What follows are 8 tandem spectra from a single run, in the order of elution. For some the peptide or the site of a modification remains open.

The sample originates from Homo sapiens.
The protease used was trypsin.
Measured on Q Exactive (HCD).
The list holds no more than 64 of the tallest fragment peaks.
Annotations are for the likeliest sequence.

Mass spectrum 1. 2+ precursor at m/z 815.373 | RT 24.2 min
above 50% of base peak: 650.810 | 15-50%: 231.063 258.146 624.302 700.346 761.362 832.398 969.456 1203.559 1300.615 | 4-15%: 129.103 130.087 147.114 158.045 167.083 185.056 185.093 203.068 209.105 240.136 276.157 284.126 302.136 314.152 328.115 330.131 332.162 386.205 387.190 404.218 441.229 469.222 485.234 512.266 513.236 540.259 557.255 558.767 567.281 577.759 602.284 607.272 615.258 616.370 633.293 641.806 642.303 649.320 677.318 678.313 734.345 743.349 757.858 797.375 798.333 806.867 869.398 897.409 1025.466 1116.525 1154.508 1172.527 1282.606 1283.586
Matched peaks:
| m/z | ion |
|---|---|
| 650.810 | y11++ |
| 231.063 | b2 |
| 1300.615 | y11 |
| 761.362 | y6 |
| 624.302 | y5 |
| 832.398 | y7 |
| 700.346 | y12++ |
| 969.456 | y8 |
| 258.146 | y2-H2O |
| 1203.559 | y10 |
| 677.318 | PSFHAH internal |
| 302.136 | a3 |
| 642.303 | y11-NH3++ |
| 276.157 | y2 |
| 540.259 | PSFHA internal |
| 641.806 | y11-H2O++ |
| 387.190 | y3-NH3 |
| 147.114 | y1 |
| 469.222 | PSFH internal |
| 602.284 | y10++ |
| 314.152 | PSF-H2O internal |
| 558.767 | y9++ |
| 129.103 | y1-H2O |
| 386.205 | y3-H2O |
| 1116.525 | y9 |
| 567.281 | y4 |
| 485.234 | y8++ |
| 130.087 | y1-NH3 |
| 404.218 | y3 |
| 1282.606 | y11-H2O |
| 330.131 | b3 |
| 185.093 | PS internal |
| 203.068 | a2 |
| 1283.586 | y11-NH3 |
| 757.858 | y13++ |
| 167.083 | PS-H2O internal |
| 607.272 | y5-NH3 |
| 209.105 | HA internal |
| 743.349 | y6-H2O |
| 332.162 | PSF internal |
Assignment: DDVPSFHAHGYQEK
Estimated probability: 99%
Matched intensity: 79%; Protein match: Beta-crystallin B2 (CRYBB2, P43320); Observed mass: 1628.731 Da; Cleavage: one end was not made by the enzyme

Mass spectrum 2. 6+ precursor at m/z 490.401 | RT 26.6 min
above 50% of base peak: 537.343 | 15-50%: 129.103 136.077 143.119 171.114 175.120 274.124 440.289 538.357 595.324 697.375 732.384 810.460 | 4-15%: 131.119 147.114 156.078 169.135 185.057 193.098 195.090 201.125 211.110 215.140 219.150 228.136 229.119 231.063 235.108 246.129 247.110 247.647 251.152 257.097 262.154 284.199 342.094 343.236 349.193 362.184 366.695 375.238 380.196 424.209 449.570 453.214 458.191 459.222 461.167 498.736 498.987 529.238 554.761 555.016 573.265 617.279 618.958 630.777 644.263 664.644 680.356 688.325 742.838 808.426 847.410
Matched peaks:
| m/z | ion |
|---|---|
| 595.324 | y5 |
| 732.384 | y6 |
| 136.077 | imm. Y |
| 175.120 | y1 |
| 375.238 | y3 |
| 459.222 | y11+++ |
| 366.695 | y6++ |
| 228.136 | b2 |
| 847.410 | y7 |
| 664.644 | y16+++ |
| 458.191 | b4 |
| 618.958 | y15+++ |
| 262.154 | y2 |
| 688.325 | y11++ |
| 211.110 | b2-NH3 |
| 362.184 | EIH-H2O internal |
| 529.238 | ERQD internal |
| 380.196 | EIH internal |
| 424.209 | y7++ |
Assignment: VQDDFVEIHGK(carb)HNERQDDHGYISR
Estimated probability: 30%
Observed mass: 2936.362 Da

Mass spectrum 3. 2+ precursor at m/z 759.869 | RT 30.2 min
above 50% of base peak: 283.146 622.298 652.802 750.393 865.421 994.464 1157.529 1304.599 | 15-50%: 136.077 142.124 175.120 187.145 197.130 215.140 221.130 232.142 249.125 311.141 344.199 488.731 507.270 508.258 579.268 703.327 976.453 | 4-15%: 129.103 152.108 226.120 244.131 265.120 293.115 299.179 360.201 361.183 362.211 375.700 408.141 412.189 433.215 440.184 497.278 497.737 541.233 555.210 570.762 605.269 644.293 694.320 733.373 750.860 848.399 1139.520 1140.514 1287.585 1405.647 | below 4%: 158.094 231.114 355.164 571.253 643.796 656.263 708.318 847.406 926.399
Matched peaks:
| m/z | ion |
|---|---|
| 994.464 | y8 |
| 1157.529 | y9 |
| 865.421 | y7 |
| 750.393 | y6 |
| 622.298 | y5 |
| 1304.599 | y10 |
| 652.802 | y10++ |
| 283.146 | FY-CO internal |
| 579.268 | y9++ |
| 344.199 | b3-H2O |
| 221.130 | TF-CO internal |
| 703.327 | y11++ |
| 232.142 | y2 |
| 197.130 | b2-H2O |
| 187.145 | a2 |
| 136.077 | imm. Y |
| 215.140 | b2 |
| 249.125 | TF internal |
| 508.258 | y4 |
| 311.141 | FY internal |
| 976.453 | y8-H2O |
| 488.731 | y8-H2O++ |
| 175.120 | y1 |
| 1405.647 | y11 |
| 293.115 | YE internal |
| 433.215 | y7++ |
| 408.141 | YED internal |
| 497.737 | y8++ |
| 605.269 | y5-NH3 |
| 361.183 | y3 |
| 848.399 | y7-NH3 |
| 265.120 | YE-CO internal |
| 694.320 | y11-H2O++ |
| 750.860 | prec-H2O++ |
| 412.189 | TFY internal |
| 440.184 | FYE internal |
| 362.211 | b3 |
| 733.373 | y6-NH3 |
| 244.131 | DK internal |
| 375.700 | y6++ |
| 555.210 | FYED internal |
| 1139.520 | y9-H2O |
| 644.293 | y10-H2O++ 13C |
| 541.233 | TFYE internal |
| 643.796 | y10-H2O++ |
| 158.094 | y1-NH3 |
| 231.114 | TF-H2O internal |
| 847.406 | y7-H2O |
Assignment: ITFYEDKNFQ(deam)GR
Estimated probability: 65%
Close rivals: ITFYEDKN(deam)FQGR (35%)
Protein match: Gamma-crystallin S (CRYGS, P22914); Observed mass: 1517.723 Da

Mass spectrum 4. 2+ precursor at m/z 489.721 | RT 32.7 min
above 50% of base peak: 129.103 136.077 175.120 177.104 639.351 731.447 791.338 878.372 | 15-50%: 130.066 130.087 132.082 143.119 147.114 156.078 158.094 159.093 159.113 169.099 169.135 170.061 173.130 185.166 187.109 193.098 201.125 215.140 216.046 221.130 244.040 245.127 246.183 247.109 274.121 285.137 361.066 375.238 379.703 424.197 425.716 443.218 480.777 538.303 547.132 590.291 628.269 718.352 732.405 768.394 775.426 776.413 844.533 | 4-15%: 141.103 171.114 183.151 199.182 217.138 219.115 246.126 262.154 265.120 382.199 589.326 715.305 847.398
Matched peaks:
| m/z | ion |
|---|---|
| 175.120 | y1 |
| 158.094 | y1-NH3 |
| 718.352 | y5 |
| 590.291 | y4 |
| 443.218 | y3 |
| 424.197 | y6++ |
| 847.398 | y6 |
Assignment: MEQFHMR
Estimated probability: 85%
Matched intensity: 12%; Protein match: Gamma-crystallin S (CRYGS, P22914); Observed mass: 977.427 Da; Cleavage: one end was not made by the enzyme

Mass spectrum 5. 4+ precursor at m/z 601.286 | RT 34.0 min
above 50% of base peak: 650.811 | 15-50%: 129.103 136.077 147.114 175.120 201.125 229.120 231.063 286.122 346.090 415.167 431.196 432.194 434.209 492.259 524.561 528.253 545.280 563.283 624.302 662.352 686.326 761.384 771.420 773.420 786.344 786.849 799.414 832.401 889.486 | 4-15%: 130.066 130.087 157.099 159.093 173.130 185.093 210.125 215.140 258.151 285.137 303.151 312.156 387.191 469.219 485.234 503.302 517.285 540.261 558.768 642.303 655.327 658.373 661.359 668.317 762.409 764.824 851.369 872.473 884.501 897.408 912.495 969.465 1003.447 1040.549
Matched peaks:
| m/z | ion |
|---|---|
| 650.811 | y11++ |
| 129.103 | y1-H2O |
| 136.077 | imm. Y |
| 545.280 | b4 |
| 346.090 | DDD internal |
| 432.194 | b3 |
| 415.167 | b3-NH3 |
| 624.302 | y5 |
| 832.401 | y7 |
| 434.209 | y11+++ |
| 286.122 | b2-NH3 |
| 147.114 | y1 |
| 528.253 | b4-NH3 |
| 130.087 | y1-NH3 |
| 969.465 | y8 |
| 642.303 | y11-NH3++ |
| 312.156 | DVP internal |
| 540.261 | PSFHA internal |
| 485.234 | y8++ |
| 558.768 | y9++ |
| 1003.447 | b8 |
| 469.219 | PSFH internal |
| 285.137 | b2-H2O |
| 303.151 | b2 |
| 387.191 | y3-NH3 |
| 517.285 | a4 |
Assignment: K(carb)MEIIDDDVPSFHAHGYQEK
Estimated probability: 45%
Close rivals: (carb)-KMEIIDDDVPSFHAHGYQEK (40%)
Protein match: Beta-crystallin B2 (CRYBB2, P43320); Observed mass: 2401.115 Da

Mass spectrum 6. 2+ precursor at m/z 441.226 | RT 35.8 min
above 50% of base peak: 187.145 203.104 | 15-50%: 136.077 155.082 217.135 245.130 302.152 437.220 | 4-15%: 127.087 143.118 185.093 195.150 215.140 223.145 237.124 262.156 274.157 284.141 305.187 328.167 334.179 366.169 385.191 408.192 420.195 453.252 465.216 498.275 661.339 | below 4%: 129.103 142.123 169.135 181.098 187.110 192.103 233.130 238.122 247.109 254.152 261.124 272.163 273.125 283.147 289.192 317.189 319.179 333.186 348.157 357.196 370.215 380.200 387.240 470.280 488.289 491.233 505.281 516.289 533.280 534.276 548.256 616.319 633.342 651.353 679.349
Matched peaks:
| m/z | ion |
|---|---|
| 203.104 | y2 |
| 187.145 | a2 |
| 302.152 | GPF internal |
| 136.077 | imm. Y |
| 155.082 | GP internal |
| 217.135 | PF-CO internal |
| 245.130 | PF internal |
| 127.087 | GP-CO internal |
| 215.140 | b2 |
| 498.275 | b5-H2O |
| 661.339 | b6-H2O |
| 185.093 | y2-H2O |
| 366.169 | y3 |
| 408.192 | PFY internal |
| 465.216 | GPFY internal |
| 516.289 | b5 |
| 488.289 | a5 |
| 348.157 | y3-H2O |
| 272.163 | b3 |
| 261.124 | YP internal |
| 254.152 | b3-H2O |
| 233.130 | YP-CO internal |
| 651.353 | a6 |
| 679.349 | b6 |
Assignment: TLGPFYPS
Estimated probability: 90%
Matched intensity: 70%; Protein match: Alpha-crystallin A chain (CRYAA, P02489); Observed mass: 880.437 Da; Cleavage: one end was not made by the enzyme

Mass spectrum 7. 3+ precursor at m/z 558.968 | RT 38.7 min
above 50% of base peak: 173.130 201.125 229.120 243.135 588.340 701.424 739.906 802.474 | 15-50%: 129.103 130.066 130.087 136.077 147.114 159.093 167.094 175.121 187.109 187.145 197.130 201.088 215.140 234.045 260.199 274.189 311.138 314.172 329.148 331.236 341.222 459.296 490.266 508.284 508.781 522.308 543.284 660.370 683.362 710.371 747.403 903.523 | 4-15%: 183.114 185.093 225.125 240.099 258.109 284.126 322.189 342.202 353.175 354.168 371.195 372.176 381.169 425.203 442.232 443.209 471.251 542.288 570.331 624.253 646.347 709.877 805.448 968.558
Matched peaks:
| m/z | ion |
|---|---|
| 201.125 | a2 |
| 229.120 | b2 |
| 588.340 | y5 |
| 701.424 | y6 |
| 802.474 | y7 |
| 147.114 | y1 |
| 130.087 | y1-NH3 |
| 129.103 | y1-H2O |
| 331.236 | y3 |
| 314.172 | LQ(deam)A internal |
| 459.296 | y4 |
| 311.138 | EQA-H2O internal |
| 329.148 | EQA internal |
| 260.199 | y2 |
| 903.523 | y8 |
| 570.331 | y5-H2O |
| 342.202 | b3 |
| 354.168 | ELQ(deam)-H2O internal |
| 442.232 | LEQA internal |
| 371.195 | LEQ internal |
| 542.288 | b5 |
| 372.176 | ELQ(deam) internal |
| 471.251 | b4 |
Assignment: VELQ(deam)AQ(deam)TTTLEQAIK
Estimated probability: 95%
Matched intensity: 42%; Protein match: Filensin (BFSP1, Q12934); Observed mass: 1673.882 Da

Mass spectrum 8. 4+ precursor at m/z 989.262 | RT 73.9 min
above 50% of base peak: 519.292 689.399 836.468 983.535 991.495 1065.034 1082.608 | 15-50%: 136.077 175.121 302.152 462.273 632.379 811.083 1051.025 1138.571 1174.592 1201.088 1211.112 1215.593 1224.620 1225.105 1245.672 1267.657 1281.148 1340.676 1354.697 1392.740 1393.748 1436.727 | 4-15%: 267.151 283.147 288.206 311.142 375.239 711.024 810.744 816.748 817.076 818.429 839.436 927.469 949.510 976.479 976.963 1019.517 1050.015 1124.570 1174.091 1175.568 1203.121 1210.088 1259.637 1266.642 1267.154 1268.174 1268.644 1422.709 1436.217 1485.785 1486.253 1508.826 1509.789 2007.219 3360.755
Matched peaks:
| m/z | ion |
|---|---|
| 983.535 | y9 |
| 689.399 | y7 |
| 1065.034 | b17++ |
| 991.495 | b16++ |
| 836.468 | y8 |
| 1082.608 | y10 |
| 519.292 | y5 |
| 1215.593 | b20-H2O++ |
| 1245.672 | y11 |
| 136.077 | imm. Y |
| 1174.592 | b19++ 13C |
| 1393.748 | y12 13C |
| 1392.740 | y12 |
| 462.273 | y4 |
| 1281.148 | b21++ |
| 1354.697 | b22++ |
| 1224.620 | b20++ |
| 1436.727 | b23++ 13C |
| 632.379 | y6 |
| 175.121 | y1 |
| 1138.571 | b18++ |
| 1174.091 | b19++ |
| 817.076 | b20+++ 13C |
| 375.239 | y3 |
| 816.748 | b20+++ |
| 1436.217 | b23++ |
| 311.142 | FY internal |
| 288.206 | y2 |
| 283.147 | FY-CO internal |
Assignment: MWELRSASFWRAIFAEFFATLFYVFFGLGSSLR with an M+1 precursor
Estimated probability: 99%
Matched intensity: 71%; Protein match: Lens fiber major intrinsic protein (MIP, P30301); Observed mass: 3953.019 Da (M+1 peak)